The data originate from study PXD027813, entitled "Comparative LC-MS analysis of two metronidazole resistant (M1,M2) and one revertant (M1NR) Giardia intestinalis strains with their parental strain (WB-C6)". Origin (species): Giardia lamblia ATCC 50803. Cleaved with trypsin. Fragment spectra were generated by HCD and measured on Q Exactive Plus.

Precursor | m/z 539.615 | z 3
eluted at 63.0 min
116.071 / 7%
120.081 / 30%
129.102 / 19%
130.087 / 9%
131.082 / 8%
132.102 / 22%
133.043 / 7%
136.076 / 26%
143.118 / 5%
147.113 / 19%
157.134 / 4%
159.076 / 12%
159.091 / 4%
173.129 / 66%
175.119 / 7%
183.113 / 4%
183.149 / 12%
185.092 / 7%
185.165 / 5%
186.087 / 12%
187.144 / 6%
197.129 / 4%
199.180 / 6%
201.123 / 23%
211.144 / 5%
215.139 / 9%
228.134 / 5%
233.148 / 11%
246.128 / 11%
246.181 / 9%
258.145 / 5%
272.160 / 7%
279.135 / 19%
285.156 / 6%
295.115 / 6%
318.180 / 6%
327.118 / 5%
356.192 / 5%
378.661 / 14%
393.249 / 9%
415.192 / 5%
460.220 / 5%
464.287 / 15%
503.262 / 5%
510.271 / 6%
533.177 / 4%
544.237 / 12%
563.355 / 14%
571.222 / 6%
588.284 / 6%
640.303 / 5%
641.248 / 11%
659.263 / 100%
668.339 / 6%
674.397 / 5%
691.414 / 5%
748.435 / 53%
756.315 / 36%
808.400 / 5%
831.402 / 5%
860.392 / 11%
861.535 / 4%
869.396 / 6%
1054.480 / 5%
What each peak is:
y1 +K 147.113
y2 +V 246.181
y3 +F 393.249
y3^2+ 197.129
y4 +A 464.287
y5 +V 563.355
y6 +Q 691.414
y7 +G 748.435
b3 +REE 415.192
b4 +E 544.237
b5 +D 659.263
b6 +P 756.315
b6^2+ 378.661
b7 +L 869.396
b9 +GQ 1054.480
y1-H2O 129.102
y1-NH3 130.087
b5-H2O 641.248
internal PL-CO 183.149
internal GQ 186.087
internal PL 211.144
internal QV 228.134
internal GQV 285.156
internal VAF 318.180
internal GQVA 356.192
F immonium 120.081
What it could be:
* REEEDPLGQVAFVK - very strong, 99%
Theoretical neutral mass: 1615.8206 Da
Intensity explained: 54%
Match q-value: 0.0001
Precursor neutral mass: 1615.823 Da
Residues whose order the peaks leave open: R1-E3